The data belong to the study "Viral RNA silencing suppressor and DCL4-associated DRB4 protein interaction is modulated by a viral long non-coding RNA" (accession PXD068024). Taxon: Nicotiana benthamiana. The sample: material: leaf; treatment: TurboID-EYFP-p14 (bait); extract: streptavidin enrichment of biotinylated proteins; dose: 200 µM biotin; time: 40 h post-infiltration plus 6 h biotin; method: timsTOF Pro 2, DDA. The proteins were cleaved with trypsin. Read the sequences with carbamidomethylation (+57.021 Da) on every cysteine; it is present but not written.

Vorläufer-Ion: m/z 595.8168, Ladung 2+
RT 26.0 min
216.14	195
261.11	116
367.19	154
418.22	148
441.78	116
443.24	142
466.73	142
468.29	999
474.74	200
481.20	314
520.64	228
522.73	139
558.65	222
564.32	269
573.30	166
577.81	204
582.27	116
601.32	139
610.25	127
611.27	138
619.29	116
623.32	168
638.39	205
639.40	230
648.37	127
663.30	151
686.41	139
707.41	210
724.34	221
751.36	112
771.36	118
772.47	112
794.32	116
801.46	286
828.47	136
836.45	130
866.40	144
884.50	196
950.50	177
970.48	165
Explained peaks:
m/z 468.29: y4
m/z 638.39: y6
m/z 801.46: y7
m/z 474.74: y8²⁺
m/z 610.25: b5
m/z 481.20: internal M(+15.99)YGI
Likeliest peptide: LEM(+15.99)YGIPVPR (confidence 99%)
Modifications: oxidation on M3
Elemental formula: C54H87N13O15S
Bonds covered: 5 of 9
Order taken from the database: L1-E2, P7-R10